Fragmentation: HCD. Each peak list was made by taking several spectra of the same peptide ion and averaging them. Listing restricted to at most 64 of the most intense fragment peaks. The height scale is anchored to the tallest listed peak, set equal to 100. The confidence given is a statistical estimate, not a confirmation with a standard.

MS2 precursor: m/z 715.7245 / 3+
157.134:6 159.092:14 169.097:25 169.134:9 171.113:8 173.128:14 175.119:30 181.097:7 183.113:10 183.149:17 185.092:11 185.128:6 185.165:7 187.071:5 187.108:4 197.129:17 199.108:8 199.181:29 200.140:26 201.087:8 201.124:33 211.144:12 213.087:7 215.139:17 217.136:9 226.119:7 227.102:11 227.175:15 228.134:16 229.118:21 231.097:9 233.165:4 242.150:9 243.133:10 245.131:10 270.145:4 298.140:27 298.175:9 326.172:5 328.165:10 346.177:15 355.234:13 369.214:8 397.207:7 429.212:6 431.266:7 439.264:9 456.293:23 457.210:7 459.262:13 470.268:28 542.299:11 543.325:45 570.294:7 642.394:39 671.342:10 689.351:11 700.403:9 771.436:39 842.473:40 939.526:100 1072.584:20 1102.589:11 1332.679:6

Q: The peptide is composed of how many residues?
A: Peptide length = 19 residues.

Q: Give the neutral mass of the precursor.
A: In daltons, 2144.152, from (m/z − 1.00728) × 3.

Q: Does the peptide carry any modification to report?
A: No.

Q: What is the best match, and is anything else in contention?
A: {"LIQPTFITEYPAEVSPLAR": 0.99}

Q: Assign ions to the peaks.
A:
175.119	y1
456.293	y4
543.325	y5
642.394	y6
771.436	y7
842.473	y8
939.526	y9
470.268	y9++
1102.589	y10
1332.679	y12
227.175	b2
355.234	b3
700.403	b6
439.264	y4-NH3
199.181	a2
157.134	int(LA-CO)
169.097	int(PA)
171.113	int(PT-CO)
181.097	int(PT-H2O)
183.149	int(PL-CO)
185.092	int(SP)
185.128	int(LA)
187.108	int(VS)
197.129	int(IT-H2O)
199.108	int(PT)
201.087	int(AE)
201.124	int(EV-CO)
211.144	int(PL)
213.087	int(TE-H2O)
215.139	int(IT)
226.119	int(QP)
229.118	int(EV)
231.097	int(TE)
242.150	int(IQ)
298.140	int(PAE)
298.175	int(SPL)
328.165	int(PTF-H2O)
346.177	int(PTF)
369.214	int(SPLA)
397.207	int(PAEV)
459.262	int(PTFI)
689.351	int(PTFITE)

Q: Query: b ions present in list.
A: b2, b3 and b6.